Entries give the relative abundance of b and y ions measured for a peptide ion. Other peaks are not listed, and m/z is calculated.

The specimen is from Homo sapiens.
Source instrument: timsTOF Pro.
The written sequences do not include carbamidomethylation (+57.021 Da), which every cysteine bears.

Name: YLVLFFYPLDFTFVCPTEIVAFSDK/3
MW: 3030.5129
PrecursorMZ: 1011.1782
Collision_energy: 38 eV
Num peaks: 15
349.172 852 y3+
376.223 925 b3+
489.307 459 b4+
496.240 802 y4+
633.805 958 y11++
636.376 729 b5+
666.346 786 y6+
683.340 917 y12++
946.507 368 b7+
1009.520 540 y9+
1043.514 999 y18++
1106.573 451 y10+
1266.604 459 y11+
1271.671 434 b10+
1365.672 409 y12+

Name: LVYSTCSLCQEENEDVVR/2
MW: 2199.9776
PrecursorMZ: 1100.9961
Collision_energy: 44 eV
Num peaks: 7
373.256 760 y3+
617.325 500 y5+
724.333 825 b6+
811.365 999 b7+
1084.480 402 b9+
1117.512 858 y9+
1277.543 597 y10+